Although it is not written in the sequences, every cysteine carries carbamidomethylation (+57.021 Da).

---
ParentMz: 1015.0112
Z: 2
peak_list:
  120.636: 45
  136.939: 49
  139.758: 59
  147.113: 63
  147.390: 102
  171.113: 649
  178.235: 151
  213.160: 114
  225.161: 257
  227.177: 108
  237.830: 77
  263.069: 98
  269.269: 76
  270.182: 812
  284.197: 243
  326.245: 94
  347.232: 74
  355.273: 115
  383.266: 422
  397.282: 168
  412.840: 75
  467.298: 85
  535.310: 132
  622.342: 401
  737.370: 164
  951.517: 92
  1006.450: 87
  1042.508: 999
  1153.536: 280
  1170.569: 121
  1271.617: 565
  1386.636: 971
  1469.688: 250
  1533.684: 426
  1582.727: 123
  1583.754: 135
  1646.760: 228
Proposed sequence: VAVLLM(+15.99)DTQGTFDSTSTVK - very high
PTMs: oxidation on M6 | Elemental formula: C87H145N21O32S | Calculated mass: 2028.0085 Da | Error: -0.3 ppm | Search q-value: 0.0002 | Protein match: Atlastin-like (LOC113504945, A0A7E5WSI4) | Location: 125-143 | Precursor neutral mass: 2028.008 Da | Residues the ladder does not order: V1-A2, G10-F12, T15-S16, T17-V18
Peaks accounted for: 147.113 is y1, 171.113 is b2, 213.160 is VL internal, 227.177 is LL internal, 263.069 is M(+15.99)D internal, 270.182 is b3, 284.197 is AVL internal, 326.245 is VLL internal, 347.232 is y3, 355.273 is a4, 383.266 is b4, 397.282 is AVLL internal, 535.310 is y5, 622.342 is y6, 737.370 is y7, 1042.508 is y10, 1153.536 is y11-17, 1170.569 is y11, 1271.617 is y12, 1386.636 is y13, 1469.688 is y14-64, 1533.684 is y14, 1646.760 is y15

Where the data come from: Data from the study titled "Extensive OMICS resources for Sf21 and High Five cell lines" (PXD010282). The study covers Spodoptera frugiperda and Trichoplusia ni. Conditions of this sample: strain: High Five; material: cells; extract: tryptic peptides, high pH reversed-phase prefractionated; method: MaxQuant Andromeda peak list, HCD FTMS. Protease: trypsin. Fragment m/z values are singly charged equivalents where a charge could be assigned, and as recorded otherwise.